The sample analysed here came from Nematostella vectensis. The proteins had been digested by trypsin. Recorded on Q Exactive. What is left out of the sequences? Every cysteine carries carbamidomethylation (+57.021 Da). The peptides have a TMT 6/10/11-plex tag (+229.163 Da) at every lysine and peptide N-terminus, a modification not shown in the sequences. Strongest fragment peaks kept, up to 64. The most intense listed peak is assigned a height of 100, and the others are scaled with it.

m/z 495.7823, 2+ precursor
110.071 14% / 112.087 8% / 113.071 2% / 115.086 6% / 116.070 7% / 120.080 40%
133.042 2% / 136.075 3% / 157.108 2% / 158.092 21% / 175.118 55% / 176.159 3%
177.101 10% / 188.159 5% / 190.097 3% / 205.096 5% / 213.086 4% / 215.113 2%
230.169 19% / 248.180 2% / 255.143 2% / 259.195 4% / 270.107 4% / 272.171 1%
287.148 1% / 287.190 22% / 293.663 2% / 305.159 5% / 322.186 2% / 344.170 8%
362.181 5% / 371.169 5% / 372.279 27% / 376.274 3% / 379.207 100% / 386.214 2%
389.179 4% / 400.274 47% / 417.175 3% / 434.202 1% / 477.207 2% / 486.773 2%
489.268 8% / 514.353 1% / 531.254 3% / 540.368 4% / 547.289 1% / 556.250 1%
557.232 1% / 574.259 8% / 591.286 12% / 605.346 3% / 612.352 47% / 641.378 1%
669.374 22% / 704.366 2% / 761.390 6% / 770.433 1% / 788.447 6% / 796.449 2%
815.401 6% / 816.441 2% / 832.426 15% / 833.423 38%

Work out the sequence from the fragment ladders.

Precursor m/z 495.7823 at 2+ works out to 989.550 Da neutral mass.

The y-ion series, read from the C-terminus, with a start of 19.018 (water plus a proton):
y1 175.118: +156.100 = R
y2 322.186: +147.068 = F
y3 379.207: +57.021 = G
y5 591.286: +212.079 = a gap that could be D + P
y6 704.366: +113.080 = L/I
How far from the last y ion to MH+? 286.19 = G with the terminal +229.16

Reading from the N-terminal end, the b series starts at a proton (1.007):
b1 287.190: +286.183 = G with the terminal +229.16
b2 400.274: +113.084 = L/I
b4 612.352: +212.078 = a gap that could be D + P
b5 669.374: +57.022 = G
b6 816.441: +147.067 = F
What remains between the final b ion and the whole peptide (MH+, less water)? 156.11 = R

Putting the steps together: GL<gap 212.078>GFR. This is not a full sequence. Leu and Ile weigh the same, so both are written L.

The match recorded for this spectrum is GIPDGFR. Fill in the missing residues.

212.078: PD, 212.080 by calculation
Its calculated mass is 989.550 Da, and the precursor gives 989.550.

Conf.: 90%
Peaks accounted for:
mz,ion
175.12,y(1)
322.19,y(2)
379.21,y(3)
591.29,y(5)
704.37,y(6)
287.19,b(1)
400.27,b(2)
612.35,b(4)
669.37,b(5)
816.44,b(6)
157.11,y(1)-18
158.09,y(1)-17
305.16,y(2)-17
362.18,y(3)-17
477.21,y(4)-17
574.26,y(5)-17
259.20,a(1)
372.28,a(2)
641.38,a(5)
788.45,a(6)
486.77,parent-18(2+)
177.10,int. GF-28
205.10,int. GF
213.09,int. PD
270.11,int. PDG
417.18,int. PDGF
112.09,R-17 immonium
120.08,F immonium
230.17,whole tag